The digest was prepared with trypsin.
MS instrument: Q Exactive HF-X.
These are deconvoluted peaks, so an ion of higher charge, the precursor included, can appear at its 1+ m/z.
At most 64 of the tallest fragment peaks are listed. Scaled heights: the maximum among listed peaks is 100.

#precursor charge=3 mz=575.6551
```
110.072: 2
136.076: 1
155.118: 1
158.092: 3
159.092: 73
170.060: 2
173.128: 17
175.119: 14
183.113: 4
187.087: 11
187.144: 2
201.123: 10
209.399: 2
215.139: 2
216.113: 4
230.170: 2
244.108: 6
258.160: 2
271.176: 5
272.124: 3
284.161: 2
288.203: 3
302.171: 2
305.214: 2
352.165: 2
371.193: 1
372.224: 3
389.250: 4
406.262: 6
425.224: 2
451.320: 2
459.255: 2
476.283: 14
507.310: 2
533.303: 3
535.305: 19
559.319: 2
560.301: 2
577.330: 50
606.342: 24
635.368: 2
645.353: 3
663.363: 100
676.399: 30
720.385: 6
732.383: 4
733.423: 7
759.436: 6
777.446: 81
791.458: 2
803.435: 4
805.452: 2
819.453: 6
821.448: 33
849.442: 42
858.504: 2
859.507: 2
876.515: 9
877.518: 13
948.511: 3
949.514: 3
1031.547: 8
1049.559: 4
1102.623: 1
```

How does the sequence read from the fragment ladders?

From precursor m/z 575.6551 and charge 3+, the neutral mass comes to 1723.943 Da.

Beginning at water plus a proton (19.018), read the y ions from the C-terminus:
y1 175.119: +156.101 = R
y2 288.203: +113.084 = L/I
y3 389.250: +101.047 = T
y4 476.283: +87.033 = S
y5 577.330: +101.047 = T
y6 676.399: +99.069 = V
y7 777.446: +101.047 = T
y8 876.515: +99.069 = V
From the last y ion up to MH+: 848.44 = a stretch that the mass alone does not identify

Starting from a proton (1.007), the b series reads from the N-terminus:
b1 406.262: +405.255 = T with the terminal +304.21
b2 535.305: +129.043 = E
b3 606.342: +71.037 = A
b4 663.363: +57.021 = G
b5 849.442: +186.079 = W
b6 948.511: +99.069 = V
b7 1049.559: +101.048 = T

It matches (+304.21)-TEAGWVTVTSTLR, which is 1723.943 Da by calculation. These steps cannot tell L from I.

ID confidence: very strong, 99%
Fragment annotation:
663.36 b4
777.45 y7
159.09 immonium W
577.33 y5
849.44 b5
821.45 a5
676.40 y6
606.34 b3
535.31 b2
173.13 internal VT-CO
476.28 y4
175.12 y1
201.12 internal VT
876.52 y8
1031.55 b7-H2O
244.11 internal GW
406.26 b1
759.44 y7-H2O
271.18 y2-NH3
183.11 internal VT-H2O
216.11 internal GW-CO
1049.56 b7
389.25 y3
949.51 b6 iso1
158.09 y1-NH3
372.22 y3-NH3
645.35 b4-H2O
288.20 y2
948.51 b6
635.37 a4
284.16 internal TVT-H2O
302.17 internal TVT
305.21 cleaved tag
858.50 y8-H2O
459.26 y4-NH3
215.14 internal TL
507.31 a2
559.32 y5-H2O
187.14 internal TL-CO